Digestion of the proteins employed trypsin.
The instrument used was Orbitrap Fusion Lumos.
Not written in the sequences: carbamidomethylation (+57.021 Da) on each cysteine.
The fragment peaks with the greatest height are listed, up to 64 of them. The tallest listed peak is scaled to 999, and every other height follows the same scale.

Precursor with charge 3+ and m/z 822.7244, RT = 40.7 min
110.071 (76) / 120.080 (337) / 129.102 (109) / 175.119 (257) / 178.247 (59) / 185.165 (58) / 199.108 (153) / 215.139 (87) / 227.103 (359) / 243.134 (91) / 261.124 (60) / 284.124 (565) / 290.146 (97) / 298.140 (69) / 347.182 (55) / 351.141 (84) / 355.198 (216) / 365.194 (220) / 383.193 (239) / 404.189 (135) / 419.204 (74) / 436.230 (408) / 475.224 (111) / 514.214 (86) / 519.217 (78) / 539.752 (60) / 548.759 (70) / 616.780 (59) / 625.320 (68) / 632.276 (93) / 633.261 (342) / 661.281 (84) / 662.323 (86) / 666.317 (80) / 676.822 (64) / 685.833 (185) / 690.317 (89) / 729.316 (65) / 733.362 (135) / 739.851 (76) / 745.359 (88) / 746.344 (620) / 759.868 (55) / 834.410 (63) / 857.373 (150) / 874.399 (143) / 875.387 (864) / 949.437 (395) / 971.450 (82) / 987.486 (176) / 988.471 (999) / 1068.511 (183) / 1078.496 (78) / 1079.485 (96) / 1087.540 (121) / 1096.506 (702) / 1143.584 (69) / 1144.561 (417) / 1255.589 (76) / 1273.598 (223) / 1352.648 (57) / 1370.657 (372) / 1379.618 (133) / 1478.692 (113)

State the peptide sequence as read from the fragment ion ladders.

The 3+ precursor at m/z 822.7244 corresponds to a neutral mass of 2465.151 Da.

The y ions, taken from the C-terminus, build up from water plus a proton (19.018):
y1 175.119: +156.101 = R
y2 290.146: +115.027 = D
y3 404.189: +114.043 = N
y4 519.217: +115.028 = maybe D
y5 633.261: +114.044 = N
y6 746.344: +113.083 = L/I
y7 875.387: +129.043 = E
y8 988.471: +113.084 = L/I
y9 1087.540: +99.069 = V
y10 1144.561: +57.021 = G
y11 1273.598: +129.037 = E
y12 1370.657: +97.059 = P
From the last y ion up to MH+: 1095.50 = residues left unassigned

b-ion series, N-terminus onward, starting at 1.007 (a proton):
b(n) 365.194: +364.187 = residues left unassigned
b(n) 436.230: +71.036 = A
b(n) 662.323: +226.093 = a gap (could be E + P, in either order)
b(n) 733.362: +71.039 = A
b(n) 834.410: +101.048 = T
b(n) 949.437: +115.027 = D
b(n) 1096.506: +147.069 = F
b(n) 1379.618: +283.112 = residues left unassigned
b(n) 1478.692: +99.074 = V

Putting the steps together: [gap 364.187]A[gap 226.093]ATDFPEGVLELN[gap 115.028]NDR. This is not a full sequence. Each L may be isoleucine.

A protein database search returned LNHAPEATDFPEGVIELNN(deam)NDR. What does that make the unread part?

The gap of 364.187 is LNH, calculated 364.186.
The gap of 226.093 is PE, calculated 226.095.
The gap of 115.028 is N(deam), calculated 115.027.
The peptide's calculated mass is 2465.146 Da.

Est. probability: 95%
Matched peaks: {"y8": 988.471, "y7": 875.387, "b10": 1096.506, "y6": 746.344, "int PEG": 284.124, "y10": 1144.561, "b4": 436.230, "b9": 949.437, "y12": 1370.657, "int PE": 227.103, "y5": 633.261, "immonium F": 120.080, "y1": 175.119, "int PEGV": 383.193, "y11": 1273.598, "b3": 365.194, "y12++": 685.833, "a10": 1068.511, "int PE-CO": 199.108, "y7-H2O": 857.373, "y3": 404.189, "b7": 733.362, "b13": 1379.618, "y9": 1087.540, "b14": 1478.692, "b9++": 475.224, "y2": 290.146, "b10-NH3": 1079.485, "int IE": 243.134, "b13++": 690.317, "int IE-CO": 215.139, "int PEATD": 514.214, "b6": 662.323, "int PEATDF": 661.281, "y8-NH3": 971.450, "b10-H2O": 1078.496, "y4": 519.217, "b14++": 739.851, "immonium H": 110.071, "y11-H2O": 1255.589, "b4-NH3": 419.204, "b10++": 548.759, "int APE": 298.140, "int PEGVIE": 625.320, "y6-NH3": 729.316, "y12-H2O++": 676.822, "b8": 834.410, "b10-H2O++": 539.752, "y12-H2O": 1352.648, "b3-H2O": 347.182}